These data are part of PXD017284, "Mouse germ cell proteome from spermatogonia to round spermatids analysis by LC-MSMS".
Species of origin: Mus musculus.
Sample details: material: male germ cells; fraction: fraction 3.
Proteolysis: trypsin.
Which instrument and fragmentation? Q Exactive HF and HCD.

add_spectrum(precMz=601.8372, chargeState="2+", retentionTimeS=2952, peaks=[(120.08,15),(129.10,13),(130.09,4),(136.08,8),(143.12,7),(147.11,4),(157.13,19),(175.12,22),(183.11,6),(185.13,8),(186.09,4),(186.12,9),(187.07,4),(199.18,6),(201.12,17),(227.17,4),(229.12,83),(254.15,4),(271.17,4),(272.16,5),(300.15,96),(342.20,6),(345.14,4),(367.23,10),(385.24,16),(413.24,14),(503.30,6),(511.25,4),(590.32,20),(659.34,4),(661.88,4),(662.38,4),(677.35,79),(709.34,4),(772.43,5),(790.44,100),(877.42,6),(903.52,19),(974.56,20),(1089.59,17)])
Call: IDAILSSSQIR
Conf.: near certain
PTMs: none | Elemental formula: C51H91N15O18 | Theoretical neutral mass: 1201.6667 Da | Precursor error: -5.7 ppm | Matched intensity: 82% | Precursor neutral mass: 1201.660 Da | Order not shown by the fragments: S7-I10
Labelled peaks: y(7) = 790.44 | b(3) = 300.15 | b(2) = 229.12 | y(6) = 677.35 | y(1) = 175.12 | y(9) = 974.56 | y(5) = 590.32 | y(8) = 903.52 | int(AI-CO) = 157.13 | y(10) = 1089.59 | a(2) = 201.12 | a(4) = 385.24 | b(4) = 413.24 | int(AI) = 185.13 | int(IL-CO) = 199.18 | a(3) = 272.16 | y(7)-H2O = 772.43 | int(IL) = 227.17 | int(DA) = 187.07 | y(2)-NH3 = 271.17 | y(6)-H2O = 659.34